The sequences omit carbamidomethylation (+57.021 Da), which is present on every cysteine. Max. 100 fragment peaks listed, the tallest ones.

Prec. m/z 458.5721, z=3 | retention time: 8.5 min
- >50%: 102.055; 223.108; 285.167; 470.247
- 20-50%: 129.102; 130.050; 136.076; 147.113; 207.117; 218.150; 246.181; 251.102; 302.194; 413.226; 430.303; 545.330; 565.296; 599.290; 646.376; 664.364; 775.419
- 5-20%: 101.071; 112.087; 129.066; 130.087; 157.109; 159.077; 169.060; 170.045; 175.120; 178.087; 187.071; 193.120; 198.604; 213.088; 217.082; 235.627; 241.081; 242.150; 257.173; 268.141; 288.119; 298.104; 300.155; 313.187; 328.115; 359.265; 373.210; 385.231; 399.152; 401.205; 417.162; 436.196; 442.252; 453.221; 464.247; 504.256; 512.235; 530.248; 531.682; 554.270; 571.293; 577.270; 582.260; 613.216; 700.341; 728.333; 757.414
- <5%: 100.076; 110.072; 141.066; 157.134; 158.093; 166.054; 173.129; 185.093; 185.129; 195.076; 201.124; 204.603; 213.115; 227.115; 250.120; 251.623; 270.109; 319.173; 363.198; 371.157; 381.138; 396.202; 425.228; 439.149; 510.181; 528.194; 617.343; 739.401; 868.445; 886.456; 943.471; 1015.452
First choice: RQQGEETDAIVK, very strong
PTMs: none
Molecular formula: C56H96N18O22
Error: -0.1 ppm
Matched intensity: 58%
Bond coverage: 10 of 11
Precursor neutral mass: 1372.694 Da
Order not fixed by the main ion series: R1-Q2
Peak labels:
- y1, 147.113
- y2, 246.181
- y3, 359.265
- y4, 430.303
- y5, 545.330
- y6, 646.376
- y7, 775.419
- b2, 285.167
- b3, 413.226
- b3++, 207.117
- b4, 470.247
- b4++, 235.627
- b5, 599.290
- b6, 728.333
- b9, 1015.452
- y1-H2O, 129.102
- y1-NH3, 130.087
- y7-H2O, 757.414
- y8-H2O, 886.456
- y9-H2O, 943.471
- b2-NH3, 268.141
- b3-NH3, 396.202
- b3-NH3++, 198.604
- b4-NH3, 453.221
- b4-NH3++, 227.115
- b5-NH3, 582.260
- a2, 257.173
- a3, 385.231
- a4, 442.252
- a5, 571.293
- a6, 700.341
- internal AI-CO, 157.134
- internal GE-CO, 159.077
- internal GE-H2O, 169.060
- internal AI, 185.129
- internal GE, 187.071
- internal TD, 217.082
- internal TDA-H2O, 270.109
- internal TDA, 288.119
- internal DAI, 300.155
- internal TDAI, 401.205
- internal GEET, 417.162
- Q immonium, 101.071
- E immonium, 102.055
- R-NH3 immonium, 112.087
Probable co-eluting peptide: SYVTTSTR [z=2] - y1 175.120, b2 251.102, y3 363.198, y4 464.247, y5 565.296, y6 664.364

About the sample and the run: Protease for the digest: trypsin. Mass spectrometer: Q Exactive HF. Fragmentation method: HCD.